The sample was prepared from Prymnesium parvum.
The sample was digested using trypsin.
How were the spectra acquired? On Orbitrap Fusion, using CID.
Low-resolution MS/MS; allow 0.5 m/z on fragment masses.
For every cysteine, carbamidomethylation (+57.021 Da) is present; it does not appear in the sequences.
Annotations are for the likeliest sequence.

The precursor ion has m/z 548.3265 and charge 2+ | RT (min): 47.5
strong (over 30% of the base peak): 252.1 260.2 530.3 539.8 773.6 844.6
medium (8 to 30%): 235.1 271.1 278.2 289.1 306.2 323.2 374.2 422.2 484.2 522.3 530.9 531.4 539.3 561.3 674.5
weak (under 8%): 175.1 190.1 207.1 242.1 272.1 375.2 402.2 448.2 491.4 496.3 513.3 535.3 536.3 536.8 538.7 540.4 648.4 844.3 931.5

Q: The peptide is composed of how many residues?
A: Residues: 10.

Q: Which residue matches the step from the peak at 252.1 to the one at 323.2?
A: The distance between the peaks is 71.1, which fits the residue mass of alanine (A), 71.0.

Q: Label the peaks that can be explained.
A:
| m/z | ion |
|---|---|
| 844.6 | y8 |
| 252.1 | b2 |
| 260.2 | y2 |
| 773.6 | y7 |
| 539.3 | precursor-H2O²⁺ |
| 235.1 | b2-NH3 |
| 323.2 | b3 |
| 674.5 | y6 |
| 422.2 | b4 |
| 561.3 | y5 |
| 306.2 | b3-NH3 |
| 535.3 | b5 |
| 491.4 | y9²⁺ |
| 448.2 | y4 |
| 648.4 | b6 |
| 931.5 | b9-H2O |
| 242.1 | y2-H2O |
| 536.3 | b5+i |

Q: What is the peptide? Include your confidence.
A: NHAVLLTSLK
Probability correct: 0.99

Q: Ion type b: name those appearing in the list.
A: b2, b3, b4, b5 and b6.